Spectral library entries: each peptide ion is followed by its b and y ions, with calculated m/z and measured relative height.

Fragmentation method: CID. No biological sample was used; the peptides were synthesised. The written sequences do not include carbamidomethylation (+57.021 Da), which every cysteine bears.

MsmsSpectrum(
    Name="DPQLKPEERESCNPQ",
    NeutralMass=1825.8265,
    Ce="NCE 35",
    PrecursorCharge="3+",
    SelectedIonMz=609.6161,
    mz_values=[213.087, 244.129, 340.192, 341.146, 358.172, 404.714, 454.230, 469.235, 510.214, 518.203, 547.285, 574.735, 582.325, 623.262, 655.323, 687.309, 735.338, 743.851, 792.360, 808.420, 840.886, 856.407, 890.378, 937.463, 1019.421, 1093.564, 1148.464, 1245.516, 1309.638],
    intensity_values=[0.002, 0.263, 0.005, 0.010, 0.020, 0.001, 0.021, 0.002, 0.005, 0.005, 0.020, 0.003, 0.005, 0.012, 0.021, 0.028, 0.196, 0.042, 1.000, 0.032, 0.062, 0.001, 0.001, 0.001, 0.001, 0.001, 0.001, 0.001, 0.001],
    label=["b2", "y2", "b6²⁺", "b3", "y3", "b7²⁺", "b4", "b8²⁺", "y8²⁺", "y4", "b9²⁺", "y9²⁺", "b5", "y10²⁺", "b11²⁺", "y11²⁺", "b12²⁺", "y12²⁺", "b13²⁺", "b7", "b14²⁺", "y14²⁺", "y7", "b8", "y8", "b9", "y9", "y10", "b11"]
)

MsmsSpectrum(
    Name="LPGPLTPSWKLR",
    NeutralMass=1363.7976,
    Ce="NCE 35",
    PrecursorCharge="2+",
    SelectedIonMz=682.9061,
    mz_values=[211.144, 268.166, 288.203, 365.218, 416.298, 444.259, 478.302, 539.308, 549.327, 577.838, 579.350, 602.377, 626.364, 676.403, 689.409, 763.435, 786.462, 887.510, 949.514, 1000.594, 1077.609, 1097.647, 1154.668, 1190.693, 1251.721],
    intensity_values=[0.028, 0.019, 0.005, 0.054, 0.014, 0.059, 0.028, 0.018, 0.249, 0.514, 0.057, 0.028, 1.000, 0.059, 0.024, 0.007, 0.495, 0.169, 0.039, 0.025, 0.016, 0.078, 0.217, 0.029, 0.005],
    label=["b2", "b3", "y2", "b4", "y3", "y7²⁺", "b5", "b10²⁺", "y9²⁺", "y10²⁺", "b6", "y4", "y11²⁺", "b7", "y5", "b8", "y6", "y7", "b9", "y8", "b10", "y9", "y10", "b11", "y11"]
)

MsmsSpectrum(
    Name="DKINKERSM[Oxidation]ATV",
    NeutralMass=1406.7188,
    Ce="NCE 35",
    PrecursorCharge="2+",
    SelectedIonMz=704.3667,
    mz_values=[219.134, 244.129, 290.171, 357.213, 405.195, 437.206, 471.256, 524.238, 526.264, 559.785, 582.806, 595.303, 599.351, 645.827, 646.853, 680.340, 728.394, 809.382, 884.495, 937.477, 971.527, 1051.520, 1118.562, 1164.604, 1189.599, 1290.647, 1292.699],
    intensity_values=[0.091, 0.052, 0.003, 0.091, 0.005, 0.020, 0.040, 0.038, 0.037, 0.082, 0.148, 1.000, 0.084, 0.593, 0.720, 0.106, 0.026, 0.159, 0.063, 0.085, 0.038, 0.228, 0.012, 0.072, 0.584, 0.001, 0.002],
    label=["y2", "b2", "y3", "b3", "y7²⁺", "y4", "b4", "y5", "y9²⁺", "b9²⁺", "y10²⁺", "b10²⁺", "b5", "b11²⁺", "y11²⁺", "y6", "b6", "y7", "b7", "y8", "b8", "y9", "b9", "y10", "b10", "b11", "y11"]
)

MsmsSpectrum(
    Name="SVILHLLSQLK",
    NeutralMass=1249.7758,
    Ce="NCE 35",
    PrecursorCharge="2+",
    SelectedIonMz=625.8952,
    mz_values=[187.108, 260.197, 300.192, 332.213, 388.255, 413.276, 419.761, 475.287, 476.303, 496.300, 532.845, 550.335, 552.842, 582.379, 588.372, 663.419, 701.456, 776.503, 838.515, 863.535, 951.599, 991.594, 1064.683, 1104.678, 1163.751],
    intensity_values=[0.068, 0.058, 0.308, 0.006, 0.041, 0.067, 0.363, 0.426, 0.415, 0.003, 0.805, 0.228, 0.018, 0.030, 0.428, 0.281, 0.563, 0.278, 1.000, 0.069, 0.400, 0.094, 0.149, 0.166, 0.001],
    label=["b2", "y2", "b3", "b6²⁺", "y3", "b4", "y7²⁺", "y4", "y8²⁺", "b9²⁺", "y9²⁺", "b5", "b10²⁺", "y10²⁺", "y5", "b6", "y6", "b7", "y7", "b8", "y8", "b9", "y9", "b10", "y10"]
)

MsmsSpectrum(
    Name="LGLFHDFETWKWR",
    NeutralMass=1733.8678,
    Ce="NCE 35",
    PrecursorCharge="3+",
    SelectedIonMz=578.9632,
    mz_values=[171.113, 175.119, 181.103, 245.150, 284.197, 338.190, 342.179, 361.198, 388.714, 431.265, 453.235, 480.235, 489.293, 526.769, 530.759, 568.324, 584.283, 623.798, 652.812, 675.373, 683.351, 687.846, 726.346, 776.420, 780.885, 782.888, 811.399, 830.420, 905.463, 959.462, 1052.531, 1060.510, 1167.558, 1246.589, 1374.684, 1451.686],
    intensity_values=[0.013, 0.024, 0.003, 0.029, 0.082, 0.057, 0.007, 0.158, 0.192, 0.023, 0.018, 0.017, 0.226, 0.187, 0.035, 0.074, 0.064, 0.010, 0.608, 0.128, 0.111, 0.010, 1.000, 0.096, 0.019, 0.289, 0.523, 0.022, 0.025, 0.098, 0.049, 0.042, 0.030, 0.023, 0.001, 0.001],
    label=["b2", "y1", "y2²⁺", "y3²⁺", "b3", "y4²⁺", "b6²⁺", "y2", "y5²⁺", "b4", "y6²⁺", "b8²⁺", "y3", "y7²⁺", "b9²⁺", "b5", "y8²⁺", "b10²⁺", "y9²⁺", "y4", "b6", "b11²⁺", "y10²⁺", "y5", "b12²⁺", "y11²⁺", "y12²⁺", "b7", "y6", "b8", "y7", "b9", "y8", "b10", "b11", "y10"]
)

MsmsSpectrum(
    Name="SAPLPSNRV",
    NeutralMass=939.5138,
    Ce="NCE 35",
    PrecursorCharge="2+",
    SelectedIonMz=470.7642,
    mz_values=[159.076, 238.135, 256.129, 274.187, 286.661, 343.203, 369.213, 388.230, 391.730, 412.225, 427.248, 475.262, 553.298, 572.315, 667.341, 685.399, 782.452, 823.442, 853.489],
    intensity_values=[0.010, 0.002, 0.026, 0.002, 0.020, 0.001, 0.118, 0.002, 1.000, 0.021, 0.006, 0.004, 0.001, 0.420, 0.001, 0.015, 0.053, 0.001, 0.001],
    label=["b2", "y4²⁺", "b3", "y2", "y5²⁺", "y6²⁺", "b4", "y3", "y7²⁺", "b8²⁺", "y8²⁺", "y4", "b6", "y5", "b7", "y6", "y7", "b8", "y8"]
)

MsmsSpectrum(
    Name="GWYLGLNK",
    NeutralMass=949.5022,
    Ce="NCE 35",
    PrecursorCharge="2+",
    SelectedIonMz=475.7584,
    mz_values=[147.113, 216.134, 244.108, 261.156, 272.676, 354.208, 374.240, 407.171, 431.261, 447.248, 520.255, 544.345, 577.277, 690.361, 707.409, 804.404],
    intensity_values=[0.006, 0.179, 0.458, 0.040, 0.001, 0.019, 0.037, 0.316, 0.436, 0.010, 0.203, 0.371, 0.034, 0.089, 1.000, 0.026],
    label=["y1", "y4²⁺", "b2", "y2", "y5²⁺", "y6²⁺", "y3", "b3", "y4", "y7²⁺", "b4", "y5", "b5", "b6", "y6", "b7"]
)

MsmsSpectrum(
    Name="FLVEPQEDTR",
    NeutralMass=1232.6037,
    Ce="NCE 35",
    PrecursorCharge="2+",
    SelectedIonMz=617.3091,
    mz_values=[175.119, 261.160, 276.167, 324.651, 360.228, 373.177, 391.194, 437.699, 487.233, 489.271, 520.236, 543.775, 586.324, 648.295, 714.382, 745.348, 843.425, 874.390, 958.452, 973.458, 1059.499, 1086.543],
    intensity_values=[0.003, 0.265, 0.066, 0.004, 0.135, 0.160, 0.030, 0.010, 0.122, 0.279, 0.028, 0.030, 0.014, 0.017, 0.014, 1.000, 0.019, 0.519, 0.071, 0.464, 0.009, 0.011],
    label=["y1", "b2", "y2", "y5²⁺", "b3", "y6²⁺", "y3", "y7²⁺", "y8²⁺", "b4", "y4", "y9²⁺", "b5", "y5", "b6", "y6", "b7", "y7", "b8", "y8", "b9", "y9"]
)

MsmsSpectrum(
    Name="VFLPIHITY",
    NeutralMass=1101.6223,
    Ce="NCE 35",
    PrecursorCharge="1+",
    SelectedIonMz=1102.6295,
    mz_values=[360.228, 396.213, 457.281, 533.272, 570.365, 646.356, 707.424, 743.409, 820.508, 856.493, 921.556, 1003.561],
    intensity_values=[0.003, 0.002, 0.010, 0.106, 0.021, 0.011, 0.445, 0.357, 1.000, 0.098, 0.320, 0.009],
    label=["b3", "y3", "b4", "y4", "b5", "y5", "b6", "y6", "b7", "y7", "b8", "y8"]
)

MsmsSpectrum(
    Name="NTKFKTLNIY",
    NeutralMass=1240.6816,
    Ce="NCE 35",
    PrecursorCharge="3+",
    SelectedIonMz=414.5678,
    mz_values=[182.081, 216.098, 246.134, 295.165, 310.182, 344.193, 360.706, 376.221, 474.269, 491.261, 513.803, 522.292, 530.811, 564.327, 619.356, 623.340, 720.404, 751.435, 833.488, 947.531],
    intensity_values=[0.423, 0.035, 0.001, 0.035, 0.010, 0.012, 0.005, 0.002, 0.085, 0.015, 0.096, 0.585, 1.000, 0.028, 0.009, 0.006, 0.001, 0.001, 0.004, 0.001],
    label=["y1", "b2", "b4²⁺", "y2", "b5²⁺", "b3", "b6²⁺", "y6²⁺", "b8²⁺", "b4", "y8²⁺", "y4", "b9²⁺", "y9²⁺", "b5", "y5", "b6", "y6", "b7", "b8"]
)

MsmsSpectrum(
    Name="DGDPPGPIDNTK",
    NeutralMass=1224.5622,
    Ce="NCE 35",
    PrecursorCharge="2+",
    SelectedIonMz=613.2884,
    mz_values=[173.056, 248.160, 288.083, 344.187, 362.203, 385.135, 421.224, 469.751, 477.230, 482.188, 527.264, 539.210, 555.775, 590.314, 636.262, 687.367, 744.389, 749.346, 841.441, 864.373, 938.494, 978.416, 1053.521, 1079.464, 1110.543],
    intensity_values=[0.001, 0.003, 0.043, 0.004, 0.012, 0.037, 0.016, 1.000, 0.022, 0.018, 0.035, 0.027, 0.012, 0.024, 0.002, 0.029, 0.022, 0.023, 0.104, 0.012, 0.091, 0.003, 0.005, 0.010, 0.002],
    label=["b2", "y2", "b3", "y6²⁺", "y3", "b4", "y8²⁺", "y9²⁺", "y4", "b5", "y10²⁺", "b6", "y11²⁺", "y5", "b7", "y6", "y7", "b8", "y8", "b9", "y9", "b10", "y10", "b11", "y11"]
)

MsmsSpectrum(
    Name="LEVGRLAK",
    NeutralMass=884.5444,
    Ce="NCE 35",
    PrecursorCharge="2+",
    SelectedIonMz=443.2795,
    mz_values=[147.113, 218.150, 243.134, 244.171, 272.682, 322.216, 331.234, 342.202, 370.227, 386.737, 399.224, 487.335, 544.357, 555.325, 643.425, 668.409, 739.446, 772.468],
    intensity_values=[0.060, 0.023, 0.496, 0.047, 0.003, 0.433, 0.015, 0.040, 0.012, 0.155, 0.005, 0.017, 0.311, 0.024, 1.000, 0.049, 0.335, 0.079],
    label=["y1", "y2", "b2", "y4²⁺", "y5²⁺", "y6²⁺", "y3", "b3", "b7²⁺", "y7²⁺", "b4", "y4", "y5", "b5", "y6", "b6", "b7", "y7"]
)

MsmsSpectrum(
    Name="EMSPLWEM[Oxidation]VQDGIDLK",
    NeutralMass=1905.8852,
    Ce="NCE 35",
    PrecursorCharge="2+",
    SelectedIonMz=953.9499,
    mz_values=[348.122, 375.224, 444.245, 445.175, 488.308, 545.329, 558.259, 582.284, 660.356, 675.324, 731.866, 744.339, 780.392, 788.415, 823.908, 873.381, 887.483, 889.429, 1020.417, 1034.519, 1119.485, 1163.561, 1247.543, 1349.641, 1362.570, 1419.592, 1462.725, 1532.676, 1559.777, 1646.809, 1647.703, 1760.787, 1777.850],
    intensity_values=[0.003, 0.125, 0.004, 0.014, 0.012, 0.112, 0.030, 0.013, 0.189, 0.060, 0.008, 0.086, 1.000, 0.171, 0.384, 0.037, 0.114, 0.126, 0.009, 0.209, 0.057, 0.368, 0.045, 0.256, 0.044, 0.034, 0.030, 0.096, 0.079, 0.011, 0.085, 0.034, 0.005],
    label=["b3", "y3", "y8²⁺", "b4", "y4", "y5", "b5", "y10²⁺", "y6", "y11²⁺", "y12²⁺", "b6", "y13²⁺", "y7", "y14²⁺", "b7", "y8", "y15²⁺", "b8", "y9", "b9", "y10", "b10", "y11", "b11", "b12", "y12", "b13", "y13", "y14", "b14", "b15", "y15"]
)

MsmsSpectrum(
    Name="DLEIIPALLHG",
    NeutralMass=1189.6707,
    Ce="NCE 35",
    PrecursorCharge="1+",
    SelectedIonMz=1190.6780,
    mz_values=[358.161, 439.266, 471.245, 510.303, 584.329, 607.356, 681.382, 720.440, 752.419, 833.524, 865.503, 962.567, 978.587, 1075.651, 1115.646],
    intensity_values=[0.036, 0.045, 0.139, 0.111, 0.132, 1.000, 0.012, 0.145, 0.304, 0.102, 0.620, 0.049, 0.418, 0.226, 0.732],
    label=["b3", "y4", "b4", "y5", "b5", "y6", "b6", "y7", "b7", "y8", "b8", "y9", "b9", "y10", "b10"]
)